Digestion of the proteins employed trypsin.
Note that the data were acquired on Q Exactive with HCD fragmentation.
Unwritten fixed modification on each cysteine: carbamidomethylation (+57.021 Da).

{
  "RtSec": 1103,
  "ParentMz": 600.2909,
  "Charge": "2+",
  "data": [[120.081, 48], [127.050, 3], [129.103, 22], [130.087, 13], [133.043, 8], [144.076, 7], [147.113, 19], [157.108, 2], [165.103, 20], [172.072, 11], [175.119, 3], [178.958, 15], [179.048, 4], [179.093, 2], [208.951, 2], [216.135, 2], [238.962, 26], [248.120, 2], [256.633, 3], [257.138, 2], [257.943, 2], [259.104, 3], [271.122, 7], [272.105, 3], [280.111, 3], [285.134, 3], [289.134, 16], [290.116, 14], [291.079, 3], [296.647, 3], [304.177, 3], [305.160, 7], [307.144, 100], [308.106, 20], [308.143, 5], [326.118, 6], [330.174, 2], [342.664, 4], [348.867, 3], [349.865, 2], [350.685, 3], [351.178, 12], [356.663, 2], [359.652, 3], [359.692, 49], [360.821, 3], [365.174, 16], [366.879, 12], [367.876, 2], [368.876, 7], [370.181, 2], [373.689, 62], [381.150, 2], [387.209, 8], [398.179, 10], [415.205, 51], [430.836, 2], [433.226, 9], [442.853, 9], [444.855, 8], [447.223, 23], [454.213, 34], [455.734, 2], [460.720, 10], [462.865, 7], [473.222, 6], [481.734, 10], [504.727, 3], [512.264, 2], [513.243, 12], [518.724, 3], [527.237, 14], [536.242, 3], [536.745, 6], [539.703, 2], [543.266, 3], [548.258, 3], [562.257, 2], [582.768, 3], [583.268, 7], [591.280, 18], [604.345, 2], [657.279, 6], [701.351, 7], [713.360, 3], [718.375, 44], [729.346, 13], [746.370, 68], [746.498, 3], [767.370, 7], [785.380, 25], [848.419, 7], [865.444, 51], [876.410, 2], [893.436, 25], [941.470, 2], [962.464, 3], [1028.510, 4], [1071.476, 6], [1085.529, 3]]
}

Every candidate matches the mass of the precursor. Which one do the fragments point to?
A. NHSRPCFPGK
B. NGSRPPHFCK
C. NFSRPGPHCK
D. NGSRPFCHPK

Answer: B (NGSRPPHFCK).

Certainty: 99%
Fragment assignments:
imm(F)	120.081
y1-H2O	129.103
y1-NH3	130.087
imm(C(cam))	133.043
a2	144.076
y1	147.113
b2	172.072
b5-NH3 2+	248.120
b5 2+	256.633
HF-CO internal	257.138
b3	259.104
FC-CO internal	280.111
HF internal	285.134
y2-H2O	289.134
y2-NH3	290.116
b6-NH3 2+	296.647
b6 2+	305.160
y2	307.144
FC internal	308.106
b7-NH3 2+	365.174
b7 2+	373.689
a4	387.209
b4-NH3	398.179
b4	415.205
b8 2+	447.223
y3	454.213
b5	512.264
b9-NH3 2+	518.724
b9 2+	527.237
y9 2+	543.266
y4	591.280
a7	718.375
b7-NH3	729.346
b7	746.370
y6	785.380
a8	865.444
b8-NH3	876.410
b8	893.436
y7	941.470
y8	1028.510
y9	1085.529